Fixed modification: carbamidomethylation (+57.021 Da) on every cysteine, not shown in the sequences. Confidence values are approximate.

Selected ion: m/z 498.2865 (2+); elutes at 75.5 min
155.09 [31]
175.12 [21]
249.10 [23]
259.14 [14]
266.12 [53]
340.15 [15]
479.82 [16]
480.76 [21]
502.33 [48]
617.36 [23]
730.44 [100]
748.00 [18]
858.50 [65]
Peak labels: 175.12 = y1+ +R, 502.33 = y4+ +LIT, 617.36 = y5+ +D, 730.44 = y6+ +L, 858.50 = y7+ +Q, 266.12 = b2+ +HQ, 259.14 = y2-NH3+, 249.10 = b2-NH3+
Assignment: HQLDLITR
Match probability: 0.99
Mods: none
Cleavages seen: 5 of 7
Precursor neutral mass: 994.558 Da
Residues the ladder does not order: L5-T7

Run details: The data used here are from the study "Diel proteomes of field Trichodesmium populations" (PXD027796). Sample conditions: organism: Trichodesmium; material: colonies of mixed morphology; setting: open ocean surface, subtropical Atlantic; extract: SDS protein extract, tryptic digest. Proteolytic enzyme: trypsin. MS/MS acquired on Q Exactive HF.